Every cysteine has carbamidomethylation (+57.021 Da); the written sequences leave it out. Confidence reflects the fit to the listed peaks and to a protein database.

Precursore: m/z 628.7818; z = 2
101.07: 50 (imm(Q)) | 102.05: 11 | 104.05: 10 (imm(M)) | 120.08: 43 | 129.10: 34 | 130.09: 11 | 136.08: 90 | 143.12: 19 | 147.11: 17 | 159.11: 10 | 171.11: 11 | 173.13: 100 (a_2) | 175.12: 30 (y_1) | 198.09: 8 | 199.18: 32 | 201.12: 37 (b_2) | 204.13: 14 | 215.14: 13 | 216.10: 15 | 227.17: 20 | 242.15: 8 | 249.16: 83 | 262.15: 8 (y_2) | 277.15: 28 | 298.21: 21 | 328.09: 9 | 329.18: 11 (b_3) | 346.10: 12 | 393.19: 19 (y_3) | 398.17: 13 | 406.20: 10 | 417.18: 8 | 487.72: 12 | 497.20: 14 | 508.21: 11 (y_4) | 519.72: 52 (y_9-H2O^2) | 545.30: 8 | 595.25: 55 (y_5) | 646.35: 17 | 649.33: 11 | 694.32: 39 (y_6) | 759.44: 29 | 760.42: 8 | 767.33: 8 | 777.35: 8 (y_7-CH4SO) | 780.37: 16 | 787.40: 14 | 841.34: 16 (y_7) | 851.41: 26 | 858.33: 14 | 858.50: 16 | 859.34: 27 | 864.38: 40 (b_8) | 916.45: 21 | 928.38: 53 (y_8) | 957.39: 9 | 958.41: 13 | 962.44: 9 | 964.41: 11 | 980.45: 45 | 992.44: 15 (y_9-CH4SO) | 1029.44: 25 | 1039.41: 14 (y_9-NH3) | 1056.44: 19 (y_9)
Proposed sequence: SLQSM[+15.9949]VSDMSR
Estimated confidence: secure
Molecular formula: C48H85N15O20S2 | Calculated mass: 1255.5537 Da | Cleavages seen: 9 of 10 | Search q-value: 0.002 | Measured neutral mass: 1255.549 Da | Termini: one end was not made by the enzyme | Residues whose order the peaks leave open: S1-L2

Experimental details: Species of origin: Marchantia polymorpha. Sample conditions: run type: fraction series; material: thallus with rhizoids; pooled conditions: Tak-1, Tak-2, Mpfer-1, Mpmri-1; extract: strong cation exchange fractionation; fraction: SCX fraction 6. Proteins were cut into peptides with trypsin. Peptides were fragmented with HCD and the spectra were recorded on Q Exactive Plus.